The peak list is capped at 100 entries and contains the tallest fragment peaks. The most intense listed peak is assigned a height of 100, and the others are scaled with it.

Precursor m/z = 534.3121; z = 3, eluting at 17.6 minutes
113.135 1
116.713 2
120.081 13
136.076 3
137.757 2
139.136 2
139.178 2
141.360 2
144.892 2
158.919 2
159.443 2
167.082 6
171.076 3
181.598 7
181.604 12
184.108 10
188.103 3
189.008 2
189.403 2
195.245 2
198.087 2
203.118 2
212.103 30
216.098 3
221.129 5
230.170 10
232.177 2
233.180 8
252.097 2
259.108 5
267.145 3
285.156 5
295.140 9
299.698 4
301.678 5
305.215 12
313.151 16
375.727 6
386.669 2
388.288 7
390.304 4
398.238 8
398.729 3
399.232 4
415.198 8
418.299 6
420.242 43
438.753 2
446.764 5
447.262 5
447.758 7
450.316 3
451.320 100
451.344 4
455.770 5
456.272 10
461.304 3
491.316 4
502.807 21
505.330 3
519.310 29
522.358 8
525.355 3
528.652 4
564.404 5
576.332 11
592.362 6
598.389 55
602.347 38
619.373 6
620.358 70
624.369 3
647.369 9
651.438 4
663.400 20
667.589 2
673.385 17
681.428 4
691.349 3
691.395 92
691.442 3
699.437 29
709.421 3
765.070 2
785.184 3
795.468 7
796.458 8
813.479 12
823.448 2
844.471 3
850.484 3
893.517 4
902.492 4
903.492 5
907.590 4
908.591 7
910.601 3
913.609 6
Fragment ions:
imm. F: 120.081
PN-CO internal: 184.108
NT-CO internal: 188.103
NT-H2O internal: 198.087
PN internal: 212.103
NT internal: 216.098
PNT-H2O internal: 295.140
y2++: 299.698
tag ion: 305.215
PNT internal: 313.151
y4-H2O++: 398.238
y4-NH3++: 398.729
b1: 420.242
y5-H2O++: 446.764
y5-H2O++ isotope: 447.262
y1: 451.320
y5++: 455.770
a2: 491.316
b2: 519.310
a3: 592.362
y2: 598.389
b3-H2O: 602.347
b3: 620.358
a4: 663.400
b4-H2O: 673.385
y3-H2O: 681.428
b4: 691.395
y3: 699.437
y4-H2O: 795.468
y4-NH3: 796.458
y4: 813.479
b6: 902.492
b6 isotope: 903.492
Rank 1: (tmtpro)-DVTAPNTFK(tmtpro)
Posterior probability: 99%
Modified residues: a TMTpro tag on the N-terminus and a TMTpro tag on K9
Calculated mass: 1599.9118 Da
Precursor error: +1.7 ppm
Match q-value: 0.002
Protein match: Ras-related protein Rab-7a (Rab7a, P51150)
Location: 89-97
Species: Mus musculus
Order taken from the database: none

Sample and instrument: The sample was prepared from Mus musculus. Recorded for this sample: multiplex: pooled TMTpro-16plex channels of mixed experimental conditions. The protease here was trypsin. For these measurements the instrument was Orbitrap Eclipse and fragmentation was done by HCD.